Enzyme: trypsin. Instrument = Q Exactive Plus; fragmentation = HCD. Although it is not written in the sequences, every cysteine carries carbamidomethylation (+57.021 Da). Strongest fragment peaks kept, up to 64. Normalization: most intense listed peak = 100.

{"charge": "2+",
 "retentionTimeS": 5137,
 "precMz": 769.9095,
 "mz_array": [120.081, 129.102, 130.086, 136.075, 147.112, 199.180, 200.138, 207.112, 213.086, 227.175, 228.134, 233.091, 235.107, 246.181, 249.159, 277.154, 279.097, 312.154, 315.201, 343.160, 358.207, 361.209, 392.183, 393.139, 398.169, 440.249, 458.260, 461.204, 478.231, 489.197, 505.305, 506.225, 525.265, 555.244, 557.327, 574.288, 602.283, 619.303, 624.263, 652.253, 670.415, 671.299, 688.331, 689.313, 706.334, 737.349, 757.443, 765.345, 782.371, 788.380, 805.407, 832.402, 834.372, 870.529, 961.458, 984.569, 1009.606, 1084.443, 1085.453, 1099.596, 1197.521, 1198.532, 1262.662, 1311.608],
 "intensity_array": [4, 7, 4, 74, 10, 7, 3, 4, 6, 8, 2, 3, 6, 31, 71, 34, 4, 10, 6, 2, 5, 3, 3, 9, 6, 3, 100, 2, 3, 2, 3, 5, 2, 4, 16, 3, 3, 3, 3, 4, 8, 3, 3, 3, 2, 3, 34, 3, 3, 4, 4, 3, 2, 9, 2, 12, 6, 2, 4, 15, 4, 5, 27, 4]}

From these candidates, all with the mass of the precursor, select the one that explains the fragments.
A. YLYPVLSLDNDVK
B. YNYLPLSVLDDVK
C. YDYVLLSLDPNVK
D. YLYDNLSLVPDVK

Pick D, YLYDNLSLVPDVK. The b and y ion matches total 6 for A, 3 for B, 3 for C and 14 for D.

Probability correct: 0.99
Identified fragments: 129.102 (y1-H2O); 130.086 (y1-NH3); 136.075 (Imm-Y); 147.112 (y1); 200.138 (int NL-CO); 213.086 (int PD); 228.134 (int NL); 246.181 (y2); 249.159 (a2); 277.154 (b2); 279.097 (int YD); 312.154 (int VPD); 343.160 (int DNL); 361.209 (y3); 392.183 (int LYD); 393.139 (int YDN); 440.249 (y4-H2O); 458.260 (y4); 506.225 (int LYDN); 555.244 (b4); 557.327 (y5); 670.415 (y6); 757.443 (y7); 765.345 (b6-NH3); 782.371 (b6); 870.529 (y8); 984.569 (y9); 1099.596 (y10); 1262.662 (y11)